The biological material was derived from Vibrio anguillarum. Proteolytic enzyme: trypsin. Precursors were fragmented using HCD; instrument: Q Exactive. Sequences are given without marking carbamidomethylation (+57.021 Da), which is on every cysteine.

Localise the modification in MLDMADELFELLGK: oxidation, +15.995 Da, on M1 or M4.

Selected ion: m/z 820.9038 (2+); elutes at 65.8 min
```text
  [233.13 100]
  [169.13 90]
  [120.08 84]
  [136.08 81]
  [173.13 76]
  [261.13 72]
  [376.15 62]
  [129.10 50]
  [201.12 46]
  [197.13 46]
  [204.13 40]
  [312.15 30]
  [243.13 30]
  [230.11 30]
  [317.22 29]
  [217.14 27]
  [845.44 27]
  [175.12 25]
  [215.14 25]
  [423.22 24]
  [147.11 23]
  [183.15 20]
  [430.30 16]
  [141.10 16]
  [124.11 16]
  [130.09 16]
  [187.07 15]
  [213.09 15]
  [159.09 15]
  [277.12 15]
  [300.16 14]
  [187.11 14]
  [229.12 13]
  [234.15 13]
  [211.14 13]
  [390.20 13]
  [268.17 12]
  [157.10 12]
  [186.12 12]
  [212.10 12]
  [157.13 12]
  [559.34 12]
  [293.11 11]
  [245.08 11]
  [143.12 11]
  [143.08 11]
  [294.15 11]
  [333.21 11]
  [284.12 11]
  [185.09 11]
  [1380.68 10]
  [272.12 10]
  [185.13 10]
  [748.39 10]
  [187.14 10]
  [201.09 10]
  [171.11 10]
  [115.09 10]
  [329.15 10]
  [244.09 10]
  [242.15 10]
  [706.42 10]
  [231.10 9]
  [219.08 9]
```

A modification at M1 accounts for b2 at 261.13, b3 at 376.15 and y12 at 1380.68, whereas one at M4 does not. The site is M1, and the peptide is written M[Oxidation]LDMADELFELLGK.

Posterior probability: 99%
Explained peaks: a2 at 233.13; imm(F) at 120.08; b2 at 261.13; b3 at 376.15; y1-H2O at 129.10; b2-CH4SO at 197.13; y2 at 204.13; b3-CH4SO at 312.15; y3 at 317.22; y1 at 147.11; y4 at 430.30; y1-NH3 at 130.09; y2-NH3 at 187.11; int. ELF at 390.20; y2-H2O at 186.12; y5 at 559.34; y12 at 1380.68; y6 at 706.42